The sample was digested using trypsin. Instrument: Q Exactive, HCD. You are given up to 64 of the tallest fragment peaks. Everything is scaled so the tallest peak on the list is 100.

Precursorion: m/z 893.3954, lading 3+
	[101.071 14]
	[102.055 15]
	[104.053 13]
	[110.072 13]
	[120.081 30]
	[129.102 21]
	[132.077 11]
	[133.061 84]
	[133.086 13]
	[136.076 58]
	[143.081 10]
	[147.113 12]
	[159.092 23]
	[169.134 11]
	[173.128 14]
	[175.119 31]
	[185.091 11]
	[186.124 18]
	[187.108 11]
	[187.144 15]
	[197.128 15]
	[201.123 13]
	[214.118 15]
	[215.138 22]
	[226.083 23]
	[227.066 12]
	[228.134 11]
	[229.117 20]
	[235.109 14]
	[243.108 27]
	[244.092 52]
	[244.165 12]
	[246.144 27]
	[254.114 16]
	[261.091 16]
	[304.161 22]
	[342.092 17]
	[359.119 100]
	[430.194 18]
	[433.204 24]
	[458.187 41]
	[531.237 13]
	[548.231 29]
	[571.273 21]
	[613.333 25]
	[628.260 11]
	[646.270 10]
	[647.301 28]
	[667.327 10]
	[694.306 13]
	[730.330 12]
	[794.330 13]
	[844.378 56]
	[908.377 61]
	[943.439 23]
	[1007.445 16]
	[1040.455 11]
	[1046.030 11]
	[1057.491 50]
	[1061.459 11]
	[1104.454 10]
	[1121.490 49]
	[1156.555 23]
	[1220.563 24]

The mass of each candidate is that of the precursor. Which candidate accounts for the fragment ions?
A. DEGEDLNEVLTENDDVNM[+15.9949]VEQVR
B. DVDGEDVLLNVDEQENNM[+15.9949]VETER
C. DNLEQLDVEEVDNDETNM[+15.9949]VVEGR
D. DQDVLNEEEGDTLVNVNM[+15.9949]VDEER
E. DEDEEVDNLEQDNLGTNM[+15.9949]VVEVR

D, that is, DQDVLNEEEGDTLVNVNM[+15.9949]VDEER.

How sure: very strong, 99%
Peak labels: 359.119 [b3]; 908.377 [y7]; 844.378 [y7-CH4SO]; 244.092 [b2]; 1057.491 [y9-CH4SO]; 1121.490 [y9]; 458.187 [b4]; 175.119 [y1]; 548.231 [y4]; 647.301 [y5]; 433.204 [y3]; 1220.563 [y10]; 226.083 [b2-H2O]; 1156.555 [y10-CH4SO]; 215.138 [int TL]; 304.161 [y2]; 571.273 [b5]; 186.124 [int VN-CO]; 430.194 [a4]; 342.092 [b3-NH3]; 1007.445 [y8]; 102.055 [Imm-E]; 197.128 [int TL-H2O]; 187.144 [int TL-CO]; 214.118 [int VN]; 101.071 [Imm-Q]; 794.330 [y6]; 104.053 [Imm-M]; 227.066 [b2-NH3]; 228.134 [int LN]; 1104.454 [y9-NH3]; 667.327 [y11++]